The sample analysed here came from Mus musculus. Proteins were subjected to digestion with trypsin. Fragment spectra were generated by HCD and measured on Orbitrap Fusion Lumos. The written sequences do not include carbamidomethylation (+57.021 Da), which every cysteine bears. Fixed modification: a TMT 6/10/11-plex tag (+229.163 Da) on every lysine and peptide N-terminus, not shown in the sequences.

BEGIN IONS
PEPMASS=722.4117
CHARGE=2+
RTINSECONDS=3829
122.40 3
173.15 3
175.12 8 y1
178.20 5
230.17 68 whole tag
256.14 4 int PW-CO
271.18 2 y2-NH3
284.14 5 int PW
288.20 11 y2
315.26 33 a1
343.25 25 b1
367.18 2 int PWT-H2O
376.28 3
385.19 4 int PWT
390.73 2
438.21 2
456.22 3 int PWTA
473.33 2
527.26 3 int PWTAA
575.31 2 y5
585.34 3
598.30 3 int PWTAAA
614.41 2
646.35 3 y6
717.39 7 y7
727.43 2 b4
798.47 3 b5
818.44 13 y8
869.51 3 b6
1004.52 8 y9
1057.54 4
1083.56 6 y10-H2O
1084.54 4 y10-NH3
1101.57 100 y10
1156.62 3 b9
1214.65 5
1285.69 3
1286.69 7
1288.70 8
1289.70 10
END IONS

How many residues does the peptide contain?
It contains 11 residues.

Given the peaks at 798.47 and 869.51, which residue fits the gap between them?
The spacing of 71.04 matches alanine (A), whose residue mass is 71.04.

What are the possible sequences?
#1 IPWTAAASELR (almost certain)

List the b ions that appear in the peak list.
b1, b4, b5, b6 and b9.

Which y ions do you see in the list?
y1, y2, y5, y6, y7, y8, y9 and y10.